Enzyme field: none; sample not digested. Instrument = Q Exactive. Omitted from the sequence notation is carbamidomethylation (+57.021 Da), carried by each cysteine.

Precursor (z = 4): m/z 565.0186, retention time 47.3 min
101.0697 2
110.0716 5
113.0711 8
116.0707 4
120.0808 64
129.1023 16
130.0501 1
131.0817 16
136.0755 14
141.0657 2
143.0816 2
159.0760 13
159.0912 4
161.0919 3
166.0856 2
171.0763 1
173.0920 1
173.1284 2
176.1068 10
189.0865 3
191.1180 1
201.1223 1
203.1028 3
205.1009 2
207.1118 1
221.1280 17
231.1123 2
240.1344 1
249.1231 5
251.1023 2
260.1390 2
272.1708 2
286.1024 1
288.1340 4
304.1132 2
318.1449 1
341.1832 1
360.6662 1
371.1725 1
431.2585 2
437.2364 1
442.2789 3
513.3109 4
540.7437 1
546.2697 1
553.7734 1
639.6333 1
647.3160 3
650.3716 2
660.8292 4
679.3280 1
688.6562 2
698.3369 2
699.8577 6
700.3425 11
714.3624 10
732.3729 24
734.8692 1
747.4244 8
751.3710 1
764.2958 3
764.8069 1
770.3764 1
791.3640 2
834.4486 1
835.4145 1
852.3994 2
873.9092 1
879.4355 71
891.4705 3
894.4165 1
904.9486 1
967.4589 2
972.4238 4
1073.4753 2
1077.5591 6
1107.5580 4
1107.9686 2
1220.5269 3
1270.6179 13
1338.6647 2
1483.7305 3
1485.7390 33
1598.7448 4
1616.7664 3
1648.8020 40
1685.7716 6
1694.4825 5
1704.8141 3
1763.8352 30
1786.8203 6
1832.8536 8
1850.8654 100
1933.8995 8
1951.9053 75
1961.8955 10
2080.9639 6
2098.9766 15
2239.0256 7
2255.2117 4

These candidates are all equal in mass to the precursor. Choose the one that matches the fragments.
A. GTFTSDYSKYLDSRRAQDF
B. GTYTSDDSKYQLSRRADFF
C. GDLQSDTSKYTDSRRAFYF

Which one? A, GTFTSDYSKYLDSRRAQDF. The number of matched b and y ions is 12 for A, 4 for B and 1 for C.

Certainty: secure
Fragment matches:
166.0856 y1 +F
879.4355 y7
1107.5580 y9 +LD
1270.6179 y10 +Y
699.8577 y11 2+ +K
1485.7390 y12 +S
1648.8020 y13 +Y
1763.8352 y14 +D
1850.8654 y15 +S
1951.9053 y16 +T
2098.9766 y17 +F
159.0760 b2 +GT
734.8692 y12-NH3 2+
873.9092 y14-NH3 2+
1832.8536 y15-H2O
1933.8995 y16-H2O
967.4589 y16-H2O 2+
2080.9639 y17-H2O
141.0657 b2-H2O
288.1340 b3-H2O
131.0817 a2
161.0919 internal-TS-CO
171.0763 internal-TS-H2O
189.0865 internal-TS
221.1280 internal-TF-CO
231.1123 internal-TF-H2O
249.1231 internal-TF
251.1023 internal-YS
286.1024 internal-TSD-H2O
304.1132 internal-TSD
101.0697 imm. Q
120.0808 imm. F
136.0755 imm. Y